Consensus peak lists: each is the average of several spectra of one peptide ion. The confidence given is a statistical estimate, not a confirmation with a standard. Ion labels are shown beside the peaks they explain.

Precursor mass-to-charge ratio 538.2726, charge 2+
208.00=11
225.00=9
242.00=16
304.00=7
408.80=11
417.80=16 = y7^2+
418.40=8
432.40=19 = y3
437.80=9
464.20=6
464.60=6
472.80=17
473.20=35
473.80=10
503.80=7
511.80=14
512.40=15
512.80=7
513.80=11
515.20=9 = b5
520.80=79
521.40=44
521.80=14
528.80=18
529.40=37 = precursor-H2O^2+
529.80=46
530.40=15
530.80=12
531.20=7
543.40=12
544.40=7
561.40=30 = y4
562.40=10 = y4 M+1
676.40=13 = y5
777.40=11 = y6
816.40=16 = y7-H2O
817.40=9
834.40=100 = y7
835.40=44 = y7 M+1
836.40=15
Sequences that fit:
1) LQGTDEKER - secure
Matched intensity: 39%
Stretches of unproven order: L1-Q2, K7-R9

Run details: Sample source (organism): Danio rerio. The method of fragmentation was CID. MS2 resolution: low (0.5 m/z tolerance).